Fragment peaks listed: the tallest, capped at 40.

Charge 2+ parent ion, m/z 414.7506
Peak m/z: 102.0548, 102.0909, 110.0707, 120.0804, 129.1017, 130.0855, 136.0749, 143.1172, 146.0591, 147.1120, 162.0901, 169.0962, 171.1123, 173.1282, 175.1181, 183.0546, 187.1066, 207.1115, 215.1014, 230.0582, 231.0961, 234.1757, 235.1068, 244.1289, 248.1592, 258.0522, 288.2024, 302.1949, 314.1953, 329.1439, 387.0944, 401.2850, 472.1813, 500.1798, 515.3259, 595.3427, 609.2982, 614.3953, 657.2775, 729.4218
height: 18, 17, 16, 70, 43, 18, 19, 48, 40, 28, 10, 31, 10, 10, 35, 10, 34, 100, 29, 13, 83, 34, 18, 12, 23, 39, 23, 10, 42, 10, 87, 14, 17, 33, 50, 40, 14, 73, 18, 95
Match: VDVNILR [high]
Modifications: none; Elemental formula: C36H65N11O11; Error: +0.2 ppm; Bond coverage: 6 of 6; Observed mass: 827.487 Da; Residues the ladder does not order: none
Peak assignments: 175.1181: y1; 288.2024: y2; 401.2850: y3; 515.3259: y4; 614.3953: y5; 729.4218: y6; 215.1014: b2; 187.1066: a2; 329.1439: int. DVN

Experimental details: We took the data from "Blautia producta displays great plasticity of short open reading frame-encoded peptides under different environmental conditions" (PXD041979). The sample was sourced from Blautia producta ATCC 27340 = DSM 2950. These conditions combined YCFA or BHI medium, different pH values and supplements (yeast extract, short-chain fatty acids or LPS). Full proteomes and low-molecular-weight fractions (after acidic or basic depletion of large proteins) were analysed by bottom-up proteomics, and two conditions were also analysed by top-down proteomics. Sample conditions: strain: DSM 2950; genome: CP039126; material: cells; time: exponential phase; medium: YCFA; extract: low-molecular-weight fraction, basic depletion (ACN/TEAB). The proteins underwent trypsin digestion. Fragmentation technique: HCD.